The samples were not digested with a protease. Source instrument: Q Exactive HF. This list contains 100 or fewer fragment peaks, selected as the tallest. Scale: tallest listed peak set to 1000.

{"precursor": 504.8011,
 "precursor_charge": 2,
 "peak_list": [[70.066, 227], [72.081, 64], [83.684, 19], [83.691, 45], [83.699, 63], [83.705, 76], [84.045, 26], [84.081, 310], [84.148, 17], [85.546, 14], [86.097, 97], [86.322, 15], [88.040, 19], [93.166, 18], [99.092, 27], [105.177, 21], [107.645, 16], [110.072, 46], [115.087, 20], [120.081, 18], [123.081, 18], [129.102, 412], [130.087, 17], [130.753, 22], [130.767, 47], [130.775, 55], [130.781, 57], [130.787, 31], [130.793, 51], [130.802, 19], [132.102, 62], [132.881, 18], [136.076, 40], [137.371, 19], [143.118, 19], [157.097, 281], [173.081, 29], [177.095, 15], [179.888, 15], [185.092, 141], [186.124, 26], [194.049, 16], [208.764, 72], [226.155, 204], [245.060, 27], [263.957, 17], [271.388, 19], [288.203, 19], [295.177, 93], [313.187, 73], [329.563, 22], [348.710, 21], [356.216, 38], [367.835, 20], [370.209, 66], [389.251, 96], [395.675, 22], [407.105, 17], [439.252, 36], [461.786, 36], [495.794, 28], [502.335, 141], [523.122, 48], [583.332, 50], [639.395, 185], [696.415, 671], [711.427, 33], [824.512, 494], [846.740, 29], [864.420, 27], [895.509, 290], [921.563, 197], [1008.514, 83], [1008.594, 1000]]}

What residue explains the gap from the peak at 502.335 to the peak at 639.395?
It works out to 137.060, which fits histidine (H) (residue mass 137.059).

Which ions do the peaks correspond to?
y1 132.102
y2 288.203
y3 389.251
y4 502.335
y5 639.395
y6 696.415
y6++ 348.710
y7 824.512
y8 921.563
b2 185.092
b3 313.187
b4 370.209
b8++ 439.252
b3-H2O 295.177
b4-NH3++ 177.095
a2 157.097
precursor-H2O++ 495.794
precursor 1008.594
internal-KG 186.124
internal-PK 226.155
Imm-P 70.066
Imm-K-NH3 84.081
Imm-L/I 86.097
Imm-H 110.072

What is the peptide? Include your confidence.
SPKGHLTRL
Confidence: 99%

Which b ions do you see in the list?
b2, b3, b4 and b8.

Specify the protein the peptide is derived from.
DNA-3-methyladenine glycosylase (MPG, P29372), residues 78 to 86.

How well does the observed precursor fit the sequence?
Calculation gives m/z 504.8011, hence an error of 0.0 ppm.